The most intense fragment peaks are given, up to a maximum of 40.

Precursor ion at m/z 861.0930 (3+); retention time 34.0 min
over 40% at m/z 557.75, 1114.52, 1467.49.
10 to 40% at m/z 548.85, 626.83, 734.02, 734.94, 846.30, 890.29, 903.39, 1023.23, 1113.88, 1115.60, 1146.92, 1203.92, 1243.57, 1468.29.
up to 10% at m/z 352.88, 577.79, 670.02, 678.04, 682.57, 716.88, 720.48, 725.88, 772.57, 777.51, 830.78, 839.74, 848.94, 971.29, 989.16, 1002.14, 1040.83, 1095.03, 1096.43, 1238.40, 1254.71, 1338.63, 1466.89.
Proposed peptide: NNKVSYAIFSDVEPNPTTDTVNR - good
Mods: none | Calculated monoisotopic mass: 2580.2456 Da | Share of listed intensity explained: 73% | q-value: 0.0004 | Precursor neutral mass: 2580.257 Da | Order not shown by the fragments: N1-A7, F9-V12, P14-N15, P16-V21
Peak annotations: 557.75: y10^2; 670.02: b12^2; 720.48: y13-H2O^2; 734.02: b13^2; 777.51: b7; 830.78: b15-H2O^2; 839.74: b15^2; 846.30: y15^2; 890.29: b8; 903.39: y8; 1096.43: y10-H2O; 1114.52: y10; 1115.60: y10 M+1; 1146.92: b21^2; 1203.92: b22^2; 1243.57: y11; 1338.63: b12; 1467.49: b13; 1468.29: b13 M+1

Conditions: Origin (species): Trichococcus patagoniensis. Cells lysed by French press; 40 µg protein run briefly on SDS gel, Coomassie stained, reduced and carbamidomethylated, cut into 4 slices, in-gel trypsin digestion; nanoLC–LTQ-Orbitrap XL MS/MS. Conditions of this sample: strain: DSM 18806T; material: cells; treatment: growth at 30 °C; extract: French press lysate, in-gel tryptic digest; fraction: gel slice a. Digestion of the proteins employed trypsin. Tandem mass spectra were obtained by CID. Fragment masses are of low resolution, good to about 0.5 m/z.